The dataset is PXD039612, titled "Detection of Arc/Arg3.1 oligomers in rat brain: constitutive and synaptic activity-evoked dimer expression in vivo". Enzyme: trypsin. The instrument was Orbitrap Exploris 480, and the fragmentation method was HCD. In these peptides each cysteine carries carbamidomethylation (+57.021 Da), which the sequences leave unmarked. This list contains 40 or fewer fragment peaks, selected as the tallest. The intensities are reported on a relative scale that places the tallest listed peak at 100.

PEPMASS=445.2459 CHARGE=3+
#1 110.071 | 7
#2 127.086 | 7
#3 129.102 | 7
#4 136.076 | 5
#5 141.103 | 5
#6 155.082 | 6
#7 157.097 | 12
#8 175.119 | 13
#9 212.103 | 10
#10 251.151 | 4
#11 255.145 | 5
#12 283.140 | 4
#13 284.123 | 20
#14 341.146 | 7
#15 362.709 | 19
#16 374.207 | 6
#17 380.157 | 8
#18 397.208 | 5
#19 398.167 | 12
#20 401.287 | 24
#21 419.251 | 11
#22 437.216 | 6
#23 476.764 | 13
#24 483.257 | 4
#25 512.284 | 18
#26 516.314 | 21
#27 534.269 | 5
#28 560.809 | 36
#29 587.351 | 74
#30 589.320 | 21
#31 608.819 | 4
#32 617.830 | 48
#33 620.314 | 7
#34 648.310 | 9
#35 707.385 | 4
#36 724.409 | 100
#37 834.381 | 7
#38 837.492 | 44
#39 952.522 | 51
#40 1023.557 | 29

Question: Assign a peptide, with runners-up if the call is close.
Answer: VGGPADLHADLLR, near certain

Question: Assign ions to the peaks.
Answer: 110.071 = imm. H, 127.086 = internal-GP-CO, 129.102 = a2, 155.082 = internal-GP, 157.097 = b2, 175.119 = y1, 212.103 = internal-GGP, 251.151 = internal-LH, 283.140 = internal-GGPA, 284.123 = internal-PAD, 341.146 = internal-GPAD, 362.709 = y6 2+, 374.207 = y10 3+, 397.208 = internal-PADL, 401.287 = y3, 419.251 = y7 2+, 437.216 = internal-ADLH, 476.764 = y8 2+, 512.284 = y9 2+, 516.314 = y4, 534.269 = internal-PADLH, 560.809 = y10 2+, 587.351 = y5, 589.320 = y11 2+, 608.819 = y12-H2O 2+, 617.830 = y12 2+, 707.385 = y6-NH3, 724.409 = y6, 837.492 = y7, 952.522 = y8, 1023.557 = y9